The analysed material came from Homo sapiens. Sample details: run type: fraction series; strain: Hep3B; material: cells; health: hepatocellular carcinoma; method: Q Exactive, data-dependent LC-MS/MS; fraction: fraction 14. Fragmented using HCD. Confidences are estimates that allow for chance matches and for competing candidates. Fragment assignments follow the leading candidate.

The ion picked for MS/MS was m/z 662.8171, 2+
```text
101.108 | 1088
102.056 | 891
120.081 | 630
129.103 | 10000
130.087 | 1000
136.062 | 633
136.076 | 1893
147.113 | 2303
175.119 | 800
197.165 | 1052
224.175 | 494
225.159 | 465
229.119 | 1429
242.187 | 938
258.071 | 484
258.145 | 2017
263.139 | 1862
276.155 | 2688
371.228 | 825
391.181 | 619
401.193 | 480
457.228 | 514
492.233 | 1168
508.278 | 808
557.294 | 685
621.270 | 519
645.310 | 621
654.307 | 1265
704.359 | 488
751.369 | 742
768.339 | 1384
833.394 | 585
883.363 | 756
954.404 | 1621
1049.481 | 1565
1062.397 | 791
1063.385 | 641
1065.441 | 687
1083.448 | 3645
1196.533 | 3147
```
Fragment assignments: y1 +K 147.113; y2 +E 276.155; y3 +D 391.181; y4 +T 492.233; y5 +E 621.270; y6 +F 768.339; y7 +D 883.363; y8 +A 954.404; y9 +E 1083.448; y10 +L 1196.533; b2 +KL 242.187; b3 +E 371.228; b5 +AD 557.294; b6 +F 704.359; b7 +E 833.394; b9 +TD 1049.481; y1-H2O 129.103; y1-NH3 130.087; y2-H2O 258.145; y9-H2O 1065.441; b2-H2O 224.175; b2-NH3 225.159; a1 101.108; precursor-NH3 2+ 654.307; Imm-E 102.056; Imm-F 120.081
Plausible peptides:
* KLEADFETDEK - 99%
Mods: none | Formula: C57H89N13O23 | Calculated mass: 1323.6194 Da | Explained intensity: 76% | Bonds covered: 10 of 10 | Species: Homo sapiens | Order taken from the database: none